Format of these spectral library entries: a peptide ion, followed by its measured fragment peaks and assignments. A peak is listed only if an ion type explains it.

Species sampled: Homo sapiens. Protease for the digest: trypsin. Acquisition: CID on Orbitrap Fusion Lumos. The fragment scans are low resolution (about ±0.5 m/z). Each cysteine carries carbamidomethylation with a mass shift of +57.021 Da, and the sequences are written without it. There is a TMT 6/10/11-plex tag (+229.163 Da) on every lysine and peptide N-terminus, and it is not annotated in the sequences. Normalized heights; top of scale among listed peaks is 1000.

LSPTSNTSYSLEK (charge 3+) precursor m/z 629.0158
376.30=407 = y1
465.76=97 = b7^2
478.30=32 = y6^2
487.33=36 = y2-H2O
500.31=165 = b8-H2O^2
505.41=941 = y2
581.93=425 = b9-H2O^2
590.98=56 = b9^2
618.41=167 = y3
681.98=1000 = b11-H2O^2
690.96=136 = b11^2
705.56=257 = y4
715.33=38 = b5
746.60=98 = b12-H2O^2
755.50=324 = b12^2
868.60=62 = y5
930.60=72 = b7
1017.58=62 = b8
1180.69=69 = b9
1249.70=68 = b10-H2O
ID confidence: 99%

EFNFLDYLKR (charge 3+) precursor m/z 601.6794
359.24=35 = b1
404.86=1000 = y4^2
515.38=54 = y2-NH3
620.44=71 = b3
723.11=106 = y9^2
767.47=70 = b4
815.11=154 = b9^2
995.57=441 = b6
996.63=53 = b6 isotope
ID confidence: 99%